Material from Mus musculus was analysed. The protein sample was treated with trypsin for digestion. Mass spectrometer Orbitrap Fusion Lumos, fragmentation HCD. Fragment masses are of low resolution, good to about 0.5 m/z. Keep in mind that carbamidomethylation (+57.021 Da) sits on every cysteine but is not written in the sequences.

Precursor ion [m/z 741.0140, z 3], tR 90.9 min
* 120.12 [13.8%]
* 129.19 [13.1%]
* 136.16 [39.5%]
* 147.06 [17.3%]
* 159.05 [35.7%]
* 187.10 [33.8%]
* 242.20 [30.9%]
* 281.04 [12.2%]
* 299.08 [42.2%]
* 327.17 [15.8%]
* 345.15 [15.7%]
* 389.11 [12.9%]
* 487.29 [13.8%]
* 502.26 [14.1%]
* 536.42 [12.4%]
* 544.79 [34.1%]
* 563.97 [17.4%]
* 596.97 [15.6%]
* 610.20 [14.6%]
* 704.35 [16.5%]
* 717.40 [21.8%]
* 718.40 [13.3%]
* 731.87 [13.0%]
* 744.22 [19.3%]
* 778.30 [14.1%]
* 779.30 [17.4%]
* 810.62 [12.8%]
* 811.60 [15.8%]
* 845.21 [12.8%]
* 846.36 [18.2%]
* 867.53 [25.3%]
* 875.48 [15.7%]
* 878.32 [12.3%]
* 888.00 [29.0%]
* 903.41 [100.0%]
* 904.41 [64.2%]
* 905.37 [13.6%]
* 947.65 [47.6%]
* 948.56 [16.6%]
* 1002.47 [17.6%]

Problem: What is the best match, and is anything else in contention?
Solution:
1. LCHDAFTENMVGESQLLEK [99%]

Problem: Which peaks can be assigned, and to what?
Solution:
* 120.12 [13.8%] [Imm-F]
* 129.19 [13.1%] [none]
* 136.16 [39.5%] [none]
* 147.06 [17.3%] [y1]
* 159.05 [35.7%] [none]
* 187.10 [33.8%] [none]
* 242.20 [30.9%] [none]
* 281.04 [12.2%] [none]
* 299.08 [42.2%] [b5^2]
* 327.17 [15.8%] [none]
* 345.15 [15.7%] [none]
* 389.11 [12.9%] [y3]
* 487.29 [13.8%] [none]
* 502.26 [14.1%] [y4]
* 536.42 [12.4%] [none]
* 544.79 [34.1%] [b9^2]
* 563.97 [17.4%] [none]
* 596.97 [15.6%] [none]
* 610.20 [14.6%] [b10^2]
* 704.35 [16.5%] [none]
* 717.40 [21.8%] [y6]
* 718.40 [13.3%] [y6 isotope]
* 731.87 [13.0%] [none]
* 744.22 [19.3%] [b6]
* 778.30 [14.1%] [none]
* 779.30 [17.4%] [none]
* 810.62 [12.8%] [none]
* 811.60 [15.8%] [none]
* 845.21 [12.8%] [b7]
* 846.36 [18.2%] [y7]
* 867.53 [25.3%] [none]
* 875.48 [15.7%] [none]
* 878.32 [12.3%] [none]
* 888.00 [29.0%] [none]
* 903.41 [100.0%] [y8]
* 904.41 [64.2%] [y8 isotope]
* 905.37 [13.6%] [none]
* 947.65 [47.6%] [none]
* 948.56 [16.6%] [none]
* 1002.47 [17.6%] [y9]

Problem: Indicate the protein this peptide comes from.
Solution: DNA-dependent protein kinase catalytic subunit (Prkdc, P97313), residues 1915 to 1933.

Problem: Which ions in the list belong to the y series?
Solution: y1, y3, y4, y6, y7, y8 and y9.